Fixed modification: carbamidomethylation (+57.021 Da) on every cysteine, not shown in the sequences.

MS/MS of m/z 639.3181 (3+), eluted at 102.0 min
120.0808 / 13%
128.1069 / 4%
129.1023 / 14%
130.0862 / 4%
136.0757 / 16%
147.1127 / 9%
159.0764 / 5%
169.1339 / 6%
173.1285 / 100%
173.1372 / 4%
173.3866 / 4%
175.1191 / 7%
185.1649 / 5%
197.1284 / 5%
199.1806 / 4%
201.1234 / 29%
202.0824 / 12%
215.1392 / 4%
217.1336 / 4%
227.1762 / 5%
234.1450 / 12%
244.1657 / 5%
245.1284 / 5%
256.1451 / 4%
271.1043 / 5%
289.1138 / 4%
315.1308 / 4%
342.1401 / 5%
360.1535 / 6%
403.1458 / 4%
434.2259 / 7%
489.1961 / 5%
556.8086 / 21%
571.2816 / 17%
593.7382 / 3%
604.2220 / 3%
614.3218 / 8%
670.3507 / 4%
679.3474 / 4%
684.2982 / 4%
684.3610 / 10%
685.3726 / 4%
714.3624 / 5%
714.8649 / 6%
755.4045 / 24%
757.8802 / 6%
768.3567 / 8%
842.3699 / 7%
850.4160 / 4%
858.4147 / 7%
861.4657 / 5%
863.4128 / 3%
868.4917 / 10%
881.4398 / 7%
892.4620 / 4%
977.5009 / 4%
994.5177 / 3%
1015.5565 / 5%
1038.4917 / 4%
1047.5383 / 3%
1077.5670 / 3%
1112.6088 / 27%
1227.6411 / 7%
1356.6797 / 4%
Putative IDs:
1. SISNSAEDPFIAIHAESK | 99%
Formula: C83H130N22O30 | Calculated monoisotopic mass: 1914.9323 Da | Precursor mass error: +0.1 ppm | Cleavages seen: 14 of 17 | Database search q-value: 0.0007 | Measured neutral mass: 1914.932 Da | Residues the ladder does not order: S1-I2, S3-N4, A15-E16
Explained peaks: 147.11 y1; 234.15 y2; 434.23 y4; 571.28 y5; 684.36 y6; 755.40 y7; 868.49 y8; 1015.56 y9; 1112.61 y10; 556.81 y10(2+); 1227.64 y11; 614.32 y11(2+); 1356.68 y12; 714.36 y13(2+); 757.88 y14(2+); 858.41 y16(2+); 201.12 b2; 129.10 y1-H2O; 130.09 y1-NH3; 173.13 a2; 159.08 internal SA; 202.08 internal SN; 217.13 internal PF-CO; 245.13 internal PF; 271.10 internal SNS-H2O; 289.11 internal SNS; 360.15 internal DPF; 403.15 internal SAED; 489.20 internal EDPF; 120.08 imm F; 714.86 y13(2+) isotope

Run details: Recorded for this sample: organism: human gut microbiota; material: fecal microbes (stool). Protease used: trypsin. Instrument = Orbitrap Fusion; fragmentation = HCD.